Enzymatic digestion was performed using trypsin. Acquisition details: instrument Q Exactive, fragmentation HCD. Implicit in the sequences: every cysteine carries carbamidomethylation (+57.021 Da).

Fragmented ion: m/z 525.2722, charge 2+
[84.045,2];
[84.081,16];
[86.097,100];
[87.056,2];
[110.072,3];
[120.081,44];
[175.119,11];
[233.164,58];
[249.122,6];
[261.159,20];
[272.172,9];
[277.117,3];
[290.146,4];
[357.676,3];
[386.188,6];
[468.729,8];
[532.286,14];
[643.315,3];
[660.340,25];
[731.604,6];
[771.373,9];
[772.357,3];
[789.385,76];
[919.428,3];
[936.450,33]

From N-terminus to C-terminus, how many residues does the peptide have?
Residues: 7.

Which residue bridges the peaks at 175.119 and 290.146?
A gap of 115.027 fits aspartate (D), residue mass 115.027.

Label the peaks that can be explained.
175.119: y1 +R, 290.146: y2 +D, 532.286: y3 +K[GG], 660.340: y4 +Q, 789.385: y5 +E, 936.450: y6 +F, 468.729: y6++, 261.159: b2 +IF, 643.315: y4-NH3, 771.373: y5-H2O, 772.357: y5-NH3, 386.188: y5-H2O++, 919.428: y6-NH3, 233.164: a2, 249.122: int FE-CO, 277.117: int FE, 84.045: Imm-E-H2O, 86.097: Imm-L/I, 120.081: Imm-F

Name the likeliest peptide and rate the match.
IFEQK[GG]DR
Probability correct: 99%
Could also be: none found

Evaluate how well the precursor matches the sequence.
Referenced to the computed m/z of 525.2724, the error is -0.3 ppm.

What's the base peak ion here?
Identity of m/z 86.097: Imm-L/I - the immonium ion of leucine or isoleucine.